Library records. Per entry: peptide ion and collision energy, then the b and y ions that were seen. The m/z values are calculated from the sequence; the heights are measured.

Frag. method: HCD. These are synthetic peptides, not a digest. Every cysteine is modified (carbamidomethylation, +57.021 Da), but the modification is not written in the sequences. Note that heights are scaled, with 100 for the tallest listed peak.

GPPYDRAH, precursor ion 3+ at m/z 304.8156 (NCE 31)
155.081[18%] "b2"
156.077[29%] "y1"
227.114[7%] "y2"
331.156[5%] "y5^2"
379.683[22%] "y6^2"
383.215[18%] "y3"
498.242[45%] "y4"
661.305[100%] "y5"

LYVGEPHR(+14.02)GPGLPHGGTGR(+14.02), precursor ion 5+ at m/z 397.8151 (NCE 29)
189.135[4%] "y1"
246.156[1%] "y2"
277.155[7%] "b2"
299.656[28%] "y6^2"
348.183[51%] "y7^2"
397.223[2%] "y12^3"
404.225[12%] "y4"
442.909[14%] "y13^3"
461.247[85%] "y5"
463.254[3%] "b13^3"
475.260[88%] "y14^3"
481.762[4%] "y10^2"
510.273[5%] "y11^2"
512.272[4%] "b9^2"
518.275[6%] "y15^3"
537.282[100%] "y16^3"
570.305[15%] "y17^3"
589.309[2%] "b11^2"
595.331[2%] "y12^2"
598.306[26%] "y6"
663.861[4%] "y13^2"
695.358[27%] "y7"
712.387[23%] "y14^2"
805.419[1%] "y16^2"

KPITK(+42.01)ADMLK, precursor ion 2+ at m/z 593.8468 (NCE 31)
147.113[38%] "y1"
226.155[13%] "b2"
260.197[15%] "y2"
339.239[14%] "b3"
391.237[24%] "y3"
398.732[12%] "b7^2"
440.287[4%] "b4"
481.273[3%] "y8^2"
506.264[6%] "y4"
520.794[8%] "b9^2"
529.799[66%] "y9^2"
577.301[13%] "y5"
610.392[5%] "b5"
681.429[4%] "b6"
747.407[15%] "y6"
796.456[33%] "b7"
848.455[65%] "y7"
927.497[31%] "b8"
961.539[40%] "y8"
1040.581[23%] "b9"
1058.591[100%] "y9"

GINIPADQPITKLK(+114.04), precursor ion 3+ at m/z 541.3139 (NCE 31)
171.113[23%] "b2"
261.156[17%] "y1"
285.156[78%] "b3"
374.240[12%] "y2"
398.240[11%] "b4"
407.263[17%] "y6^2"
502.335[9%] "y3"
603.382[33%] "y4"
612.851[100%] "y10^2"
669.393[8%] "y11^2"
716.466[9%] "y5"
809.415[6%] "b8"
813.519[71%] "y6"
941.578[2%] "y7"
1056.605[11%] "y8"
1127.642[4%] "y9"
1224.695[7%] "y10"

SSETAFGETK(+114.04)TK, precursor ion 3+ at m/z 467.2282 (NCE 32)
147.113[13%] "y1"
175.071[27%] "b2"
248.160[34%] "y2"
296.177[4%] "y4^2"
304.114[5%] "b3"
405.162[8%] "b4"
462.743[8%] "y7^2"
476.199[8%] "b5"
490.298[34%] "y3"
591.346[83%] "y4"
720.389[36%] "y5"
777.410[100%] "y6"
924.479[32%] "y7"
995.516[12%] "y8"

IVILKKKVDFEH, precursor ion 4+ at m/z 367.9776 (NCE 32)
156.077[100%] "y1"
213.160[15%] "b2"
285.119[9%] "y2"
326.244[2%] "b3"
381.889[4%] "y9^3"
387.693[2%] "y6^2"
419.584[6%] "y10^3"
432.188[16%] "y3"
451.740[10%] "y7^2"
515.788[28%] "y8^2"
547.215[21%] "y4"
572.330[31%] "y9^2"
628.872[9%] "y10^2"
646.283[21%] "y5"
774.378[27%] "y6"
902.473[27%] "y7"
1030.568[5%] "y8"

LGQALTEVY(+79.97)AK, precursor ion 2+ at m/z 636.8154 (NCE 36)
147.113[23%] "y1"
171.113[25%] "b2"
218.150[19%] "y2"
299.171[62%] "b3"
370.208[28%] "b4"
461.180[100%] "y3"
483.293[3%] "b5"
560.248[61%] "y4"
689.291[18%] "y5"
790.338[100%] "y6"
903.422[48%] "y7"
974.459[43%] "y8"
1159.539[12%] "y10"